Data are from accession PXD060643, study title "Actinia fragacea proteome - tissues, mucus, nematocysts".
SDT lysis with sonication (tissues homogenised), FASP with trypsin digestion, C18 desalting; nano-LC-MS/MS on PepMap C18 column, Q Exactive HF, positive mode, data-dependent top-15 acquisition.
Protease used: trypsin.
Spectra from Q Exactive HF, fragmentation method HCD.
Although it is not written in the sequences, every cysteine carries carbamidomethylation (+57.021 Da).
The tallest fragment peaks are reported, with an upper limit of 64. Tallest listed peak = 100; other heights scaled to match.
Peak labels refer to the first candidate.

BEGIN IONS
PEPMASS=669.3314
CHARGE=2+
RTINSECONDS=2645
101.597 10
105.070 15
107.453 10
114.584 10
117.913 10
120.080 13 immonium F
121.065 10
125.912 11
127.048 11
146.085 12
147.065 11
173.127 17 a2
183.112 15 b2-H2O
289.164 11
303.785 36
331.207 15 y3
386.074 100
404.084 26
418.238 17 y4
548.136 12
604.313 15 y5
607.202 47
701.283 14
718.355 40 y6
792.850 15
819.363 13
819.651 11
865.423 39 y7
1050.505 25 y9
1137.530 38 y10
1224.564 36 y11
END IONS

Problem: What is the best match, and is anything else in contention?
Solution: ISSGQFNWSGVR
Confidence: confident

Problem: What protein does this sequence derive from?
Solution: Uncharacterized protein LOC116297774 (LOC116297774, A0A6P8I9T8, Actinia tenebrosa), residues 76 to 87.

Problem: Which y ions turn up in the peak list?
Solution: y3, y4, y5, y6, y7, y9, y10 and y11.